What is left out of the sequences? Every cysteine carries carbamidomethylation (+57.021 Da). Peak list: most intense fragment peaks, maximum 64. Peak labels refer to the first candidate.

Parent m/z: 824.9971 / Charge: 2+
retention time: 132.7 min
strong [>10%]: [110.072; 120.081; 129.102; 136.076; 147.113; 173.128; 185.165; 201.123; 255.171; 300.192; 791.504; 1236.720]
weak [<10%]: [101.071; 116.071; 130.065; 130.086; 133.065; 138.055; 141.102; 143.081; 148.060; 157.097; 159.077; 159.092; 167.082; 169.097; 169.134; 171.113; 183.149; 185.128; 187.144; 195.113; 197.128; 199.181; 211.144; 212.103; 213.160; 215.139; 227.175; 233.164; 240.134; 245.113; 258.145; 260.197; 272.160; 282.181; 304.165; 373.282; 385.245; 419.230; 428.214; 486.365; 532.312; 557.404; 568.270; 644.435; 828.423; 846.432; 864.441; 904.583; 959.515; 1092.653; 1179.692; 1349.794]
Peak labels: y1 at 147.113 | y2 at 260.197 | y3 at 373.282 | y4 at 486.365 | y5 at 557.404 | y6 at 644.435 | y7 at 791.504 | y8 at 904.583 | y10 at 1092.653 | y11 at 1179.692 | y12 at 1236.720 | y13 at 1349.794 | b2 at 201.123 | b3 at 300.192 | y1-H2O at 129.102 | y1-NH3 at 130.086 | b3-H2O at 282.181 | a2 at 173.128 | internal-SA at 159.077 | internal-IG at 171.113 | internal-AL at 185.128 | internal-LV-CO at 185.165 | internal-TL-CO at 187.144 | internal-TL-H2O at 197.128 | internal-LL-CO at 199.181 | internal-LV at 213.160 | internal-TL at 215.139 | internal-LL at 227.175 | internal-IGS-H2O at 240.134 | internal-IGS at 258.145 | internal-SAL at 272.160 | internal-SALL at 385.245 | internal-LFSA at 419.230 | immonium F at 120.081
Best match: SLVIGSSTLFSALLIK
Confidence: 99%
PTMs: none | Chemical formula: C77H133N17O22 | Precursor error: -0.9 ppm | Matched intensity: 70% | Bonds covered: 13 of 15 | Organism: Homo sapiens | Residues whose order the peaks leave open: S1-L2, S7-T8

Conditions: Species of origin: Homo sapiens. Experimental condition: material: cells; method: Q Exactive LC-MS/MS. How were the ions fragmented? By HCD.